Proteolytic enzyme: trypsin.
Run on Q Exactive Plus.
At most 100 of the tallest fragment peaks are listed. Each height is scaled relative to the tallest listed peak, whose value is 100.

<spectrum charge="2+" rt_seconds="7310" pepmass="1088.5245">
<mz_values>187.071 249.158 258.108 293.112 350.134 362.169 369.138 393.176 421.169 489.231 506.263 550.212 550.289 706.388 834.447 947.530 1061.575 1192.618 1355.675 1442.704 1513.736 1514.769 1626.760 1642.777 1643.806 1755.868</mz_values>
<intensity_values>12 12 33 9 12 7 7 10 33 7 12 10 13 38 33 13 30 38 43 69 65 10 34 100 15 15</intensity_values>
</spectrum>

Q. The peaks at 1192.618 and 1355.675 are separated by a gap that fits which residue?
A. They sit 163.057 apart, and that matches tyrosine (Y) (residue mass 163.063).

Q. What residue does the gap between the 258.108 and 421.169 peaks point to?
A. The match is tyrosine (Y): gap 163.061, residue mass 163.063.

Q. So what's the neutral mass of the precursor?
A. The m/z less the proton mass (1.00728), all multiplied by 2, is 2175.034 Da.

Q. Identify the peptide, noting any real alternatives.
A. AGEYIEASYMNLQRPYTVA [0.99]

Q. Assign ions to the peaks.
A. int. GE = 187.071 | b3 = 258.108 | int. EY = 293.112 | int. GEY = 350.134 | int. PYT = 362.169 | a4 = 393.176 | b4 = 421.169 | y5 = 550.289 | y6 = 706.388 | y7 = 834.447 | y8 = 947.530 | y9 = 1061.575 | y10 = 1192.618 | y11 = 1355.675 | y12 = 1442.704 | y13 = 1513.736 | b14 = 1626.760 | y14 = 1642.777 | y15 = 1755.868

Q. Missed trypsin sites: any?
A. No site was missed.

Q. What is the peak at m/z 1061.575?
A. The ion at m/z 1061.575 is y9, corresponding to the last 9 residues (NLQRPYTVA), charge 1+.

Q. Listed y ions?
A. y5, y6, y7, y8, y9, y10, y11, y12, y13, y14 and y15.